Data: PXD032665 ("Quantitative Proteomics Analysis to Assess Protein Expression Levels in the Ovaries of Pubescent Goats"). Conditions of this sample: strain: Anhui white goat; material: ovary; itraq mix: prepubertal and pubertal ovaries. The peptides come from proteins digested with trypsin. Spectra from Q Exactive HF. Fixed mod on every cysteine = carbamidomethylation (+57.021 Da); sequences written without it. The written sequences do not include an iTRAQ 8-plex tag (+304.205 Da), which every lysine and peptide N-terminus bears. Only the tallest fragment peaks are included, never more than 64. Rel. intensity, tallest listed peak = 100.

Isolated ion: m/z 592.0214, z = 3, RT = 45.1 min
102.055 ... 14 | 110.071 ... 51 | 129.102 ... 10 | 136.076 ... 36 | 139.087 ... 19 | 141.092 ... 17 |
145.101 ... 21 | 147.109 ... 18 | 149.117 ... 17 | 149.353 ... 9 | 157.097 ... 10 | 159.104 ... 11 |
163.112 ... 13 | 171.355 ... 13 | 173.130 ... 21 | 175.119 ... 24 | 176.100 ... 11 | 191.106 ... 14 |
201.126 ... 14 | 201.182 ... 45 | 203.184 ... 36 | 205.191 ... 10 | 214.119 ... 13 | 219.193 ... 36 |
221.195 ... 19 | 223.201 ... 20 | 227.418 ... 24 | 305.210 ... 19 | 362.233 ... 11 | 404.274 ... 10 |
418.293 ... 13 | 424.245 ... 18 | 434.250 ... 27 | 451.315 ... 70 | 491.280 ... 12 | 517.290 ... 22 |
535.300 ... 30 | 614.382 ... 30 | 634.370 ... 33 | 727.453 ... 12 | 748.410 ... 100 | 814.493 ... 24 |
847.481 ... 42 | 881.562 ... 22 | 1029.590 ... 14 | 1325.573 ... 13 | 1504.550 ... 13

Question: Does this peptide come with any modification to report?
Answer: No, there is none to report.

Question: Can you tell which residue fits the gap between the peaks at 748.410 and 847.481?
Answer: The observed gap, 99.071, agrees with the residue mass of valine (V), 99.068.

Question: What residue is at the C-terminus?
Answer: Lysine, i.e. K.

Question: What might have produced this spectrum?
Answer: ETVNVISLYK
Conf.: 99%

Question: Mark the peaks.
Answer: {"748.410": "b4", "451.315": "y1", "847.481": "b5", "136.076": "imm. Y", "634.370": "b3", "535.300": "b2", "614.382": "y2", "434.250": "b1", "814.493": "y4", "517.290": "b2-18", "305.210": "whole tag", "1029.590": "b7-18", "102.055": "imm. E", "214.119": "int. VN", "727.453": "y3"}

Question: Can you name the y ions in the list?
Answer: y1, y2, y3 and y4.

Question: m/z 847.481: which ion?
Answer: The signal at m/z 847.481 corresponds to b5, namely the first 5 residues (ETVNV), charge 1+.